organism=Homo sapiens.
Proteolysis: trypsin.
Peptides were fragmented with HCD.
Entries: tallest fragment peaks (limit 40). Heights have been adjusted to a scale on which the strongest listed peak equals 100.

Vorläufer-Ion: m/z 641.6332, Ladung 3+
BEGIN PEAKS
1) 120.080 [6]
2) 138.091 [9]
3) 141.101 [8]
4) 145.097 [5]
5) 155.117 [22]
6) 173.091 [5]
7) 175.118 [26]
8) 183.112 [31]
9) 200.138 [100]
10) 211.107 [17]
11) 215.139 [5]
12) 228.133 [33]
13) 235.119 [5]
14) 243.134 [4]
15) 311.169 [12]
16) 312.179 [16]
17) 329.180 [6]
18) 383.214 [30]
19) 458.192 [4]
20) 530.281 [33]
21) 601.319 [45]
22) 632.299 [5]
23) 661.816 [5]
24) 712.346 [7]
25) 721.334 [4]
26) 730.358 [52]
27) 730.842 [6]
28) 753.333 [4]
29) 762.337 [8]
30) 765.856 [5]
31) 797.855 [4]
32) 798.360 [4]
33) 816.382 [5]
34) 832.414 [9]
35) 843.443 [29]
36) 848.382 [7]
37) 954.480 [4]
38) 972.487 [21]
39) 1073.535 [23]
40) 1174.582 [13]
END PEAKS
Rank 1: NLTASDM[Oxidation]TTELEAFAHR
Assignment confidence: almost certain
Chemical formula: C80H127N23O30S
Theoretical neutral mass: 1921.8840 Da
Intensity explained: 83%
Bonds covered: 13 of 16
Precursor neutral mass: 1921.878 Da
Order taken from the database: N1-L2, S5-M7
Peak labels: y1 = 175.118; y2 = 312.179; y3 = 383.214; y4 = 530.281; y5 = 601.319; y6 = 730.358; y7 = 843.443; y8 = 972.487; y9 = 1073.535; y10 = 1174.582; y13²⁺ = 762.337; y14²⁺ = 797.855; y15²⁺ = 848.382; b2 = 228.133; b3 = 329.180; y6-H2O = 712.346; y8-H2O = 954.480; y13-H2O²⁺ = 753.333; y14-CH4SO²⁺ = 765.856; y15-CH4SO²⁺ = 816.382; b2-NH3 = 211.107; b3-H2O = 311.169; a2 = 200.138; internal TA-CO = 145.097; internal TA = 173.091; internal LT = 215.139; internal EL = 243.134; Imm-F = 120.080; y14²⁺+i = 798.360